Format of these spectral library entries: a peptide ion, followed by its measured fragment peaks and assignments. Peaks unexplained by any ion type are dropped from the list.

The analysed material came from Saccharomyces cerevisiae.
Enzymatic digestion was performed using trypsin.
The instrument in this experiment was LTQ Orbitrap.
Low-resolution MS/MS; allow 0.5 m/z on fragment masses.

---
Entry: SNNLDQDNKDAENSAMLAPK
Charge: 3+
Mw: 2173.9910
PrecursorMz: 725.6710
peaks:
  244.3: 0.20  # y2
  315.3: 0.28  # y3
  428.4: 0.14  # y4
  429.4: 0.15  # b4
  559.5: 0.21  # y5
  608.3: 0.28  # b11^2
  630.4: 0.37  # y6
  637.9: 0.16  # y12^2
  672.3: 0.22  # b6
  673.0: 0.44  # b12^2
  694.9: 0.54  # y13^2
  717.5: 0.21  # y7
  752.4: 0.22  # y14^2
  773.3: 0.37  # b14^2
  808.9: 0.26  # b15^2
  816.5: 0.36  # y15^2
  831.4: 0.54  # y8
  873.9: 0.92  # y16^2
  930.7: 1.00  # y17^2 or b17^2
  960.5: 0.25  # y9
  966.6: 0.87  # b18^2
  987.4: 0.48  # y18^2
Est. probability: 0.99

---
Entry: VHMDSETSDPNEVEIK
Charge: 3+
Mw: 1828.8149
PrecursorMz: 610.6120
peaks:
  389.3: 0.10  # y3
  400.7: 0.10  # b7^2
  414.9: 1.00  # y7^2
  472.4: 0.23  # y8^2
  501.7: 0.92  # b9^2
  516.0: 0.20  # y9^2
  566.4: 0.10  # y10^2
  672.0: 0.11  # b12^2
  699.3: 0.19  # b6
  721.5: 0.18  # b13^2
  777.0: 0.08  # b14-H2O^2
  785.7: 0.14  # b14^2
  800.4: 0.11  # b7
  810.5: 0.08  # y7-H2O
  828.4: 0.84  # y7
  829.5: 0.30  # y7 13C
  842.6: 0.50  # b15^2
  887.3: 0.11  # b8
  943.4: 0.18  # y8
  1002.4: 0.30  # b9
  1003.3: 0.13  # b9 13C
  1030.7: 0.08  # y9
Est. probability: 0.99

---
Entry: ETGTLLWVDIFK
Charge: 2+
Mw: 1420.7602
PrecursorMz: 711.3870
peaks:
  294.2: 0.05  # y2
  371.2: 0.07  # b4-H2O
  407.2: 0.04  # y3
  484.2: 0.27  # b5-H2O
  502.3: 0.04  # b5
  522.3: 0.22  # y4
  597.3: 0.46  # b6-H2O
  615.3: 0.10  # b6
  621.4: 0.35  # y5
  702.5: 0.03  # prec-H2O^2
  783.4: 0.23  # b7-H2O
  801.4: 0.04  # b7
  807.5: 1.00  # y6
  882.4: 0.14  # b8-H2O
  900.5: 0.06  # b8
  920.5: 0.53  # y7
  1015.5: 0.04  # b9
  1033.7: 0.15  # y8
  1134.6: 0.03  # y9
Est. probability: 0.99